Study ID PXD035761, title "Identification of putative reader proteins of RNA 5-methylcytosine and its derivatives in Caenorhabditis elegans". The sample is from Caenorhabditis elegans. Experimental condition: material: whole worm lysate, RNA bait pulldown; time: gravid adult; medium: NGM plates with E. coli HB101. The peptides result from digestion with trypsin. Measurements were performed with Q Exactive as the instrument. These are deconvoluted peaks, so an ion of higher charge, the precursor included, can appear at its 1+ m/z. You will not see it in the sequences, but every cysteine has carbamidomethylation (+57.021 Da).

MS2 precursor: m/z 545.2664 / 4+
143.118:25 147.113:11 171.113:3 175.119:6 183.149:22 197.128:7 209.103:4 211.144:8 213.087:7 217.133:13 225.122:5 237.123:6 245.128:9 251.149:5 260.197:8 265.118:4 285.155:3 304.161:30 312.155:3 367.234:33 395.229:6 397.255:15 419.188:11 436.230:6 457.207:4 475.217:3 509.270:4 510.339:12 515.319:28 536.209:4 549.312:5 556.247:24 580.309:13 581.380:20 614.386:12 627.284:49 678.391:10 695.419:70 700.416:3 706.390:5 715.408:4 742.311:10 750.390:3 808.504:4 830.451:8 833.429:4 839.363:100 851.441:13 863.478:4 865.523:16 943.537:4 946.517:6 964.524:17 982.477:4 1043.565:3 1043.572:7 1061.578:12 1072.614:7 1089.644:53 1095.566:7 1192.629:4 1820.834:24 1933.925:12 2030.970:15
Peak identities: 175.119 -> y1, 217.133 -> a2, 245.128 -> b2, 304.161 -> y2, 419.188 -> y3, 536.209 -> int PDAHD, 556.247 -> y4, 627.284 -> y5, 700.416 -> b6, 742.311 -> y6, 839.363 -> y7, 1820.834 -> y15, 1933.925 -> y16, 2030.970 -> y17
Proposed peptide: FPLSVRPFYTMPDAHDER
Certainty: 99%
Also possible: none
Formula: C99H144N26O28S
Precursor mass error: +0.0 ppm
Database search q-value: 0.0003
Protein match: Aspartate--tRNA ligase, cytoplasmic (dars-1, Q03577)
Protein positions: 424-441
Protein's organism: Caenorhabditis elegans
Order taken from the database: S4-R6, P7-M11